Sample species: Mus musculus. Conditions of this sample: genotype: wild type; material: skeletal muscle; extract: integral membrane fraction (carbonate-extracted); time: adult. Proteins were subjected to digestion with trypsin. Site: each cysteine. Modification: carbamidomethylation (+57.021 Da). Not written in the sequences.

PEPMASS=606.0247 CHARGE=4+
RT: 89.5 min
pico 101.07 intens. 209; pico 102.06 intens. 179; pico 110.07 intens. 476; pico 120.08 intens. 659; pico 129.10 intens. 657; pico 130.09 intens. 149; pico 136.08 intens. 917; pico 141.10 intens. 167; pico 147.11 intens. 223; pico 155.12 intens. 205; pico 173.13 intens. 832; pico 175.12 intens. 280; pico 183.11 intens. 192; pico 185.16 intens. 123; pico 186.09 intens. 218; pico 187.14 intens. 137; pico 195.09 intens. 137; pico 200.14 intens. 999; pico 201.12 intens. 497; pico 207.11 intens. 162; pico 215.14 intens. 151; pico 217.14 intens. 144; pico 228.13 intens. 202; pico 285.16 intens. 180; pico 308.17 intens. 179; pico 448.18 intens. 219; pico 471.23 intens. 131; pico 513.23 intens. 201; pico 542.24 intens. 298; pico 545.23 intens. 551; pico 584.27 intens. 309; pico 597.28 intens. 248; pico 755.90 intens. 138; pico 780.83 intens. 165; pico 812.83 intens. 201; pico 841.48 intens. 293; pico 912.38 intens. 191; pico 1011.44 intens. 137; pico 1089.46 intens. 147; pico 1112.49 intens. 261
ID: NILGHYVGSFEDPYHTHCM[+15.9949]K [tentative, 60%]
Annotation:
pico 101.07 intens. 209 none; pico 102.06 intens. 179 Imm-E; pico 110.07 intens. 476 Imm-H; pico 120.08 intens. 659 Imm-F; pico 129.10 intens. 657 y1-H2O; pico 130.09 intens. 149 y1-NH3; pico 136.08 intens. 917 Imm-Y; pico 141.10 intens. 167 none; pico 147.11 intens. 223 y1; pico 155.12 intens. 205 none; pico 173.13 intens. 832 none; pico 175.12 intens. 280 none; pico 183.11 intens. 192 none; pico 185.16 intens. 123 none; pico 186.09 intens. 218 none; pico 187.14 intens. 137 none; pico 195.09 intens. 137 none; pico 200.14 intens. 999 a2; pico 201.12 intens. 497 none; pico 207.11 intens. 162 none; pico 215.14 intens. 151 none; pico 217.14 intens. 144 none; pico 228.13 intens. 202 b2; pico 285.16 intens. 180 none; pico 308.17 intens. 179 int LGH; pico 448.18 intens. 219 none; pico 471.23 intens. 131 int LGHY; pico 513.23 intens. 201 y8-CH4SO²⁺; pico 542.24 intens. 298 none; pico 545.23 intens. 551 y8²⁺; pico 584.27 intens. 309 none; pico 597.28 intens. 248 none; pico 755.90 intens. 138 none; pico 780.83 intens. 165 y13-CH4SO²⁺; pico 812.83 intens. 201 y13²⁺; pico 841.48 intens. 293 none; pico 912.38 intens. 191 none; pico 1011.44 intens. 137 none; pico 1089.46 intens. 147 y8; pico 1112.49 intens. 261 none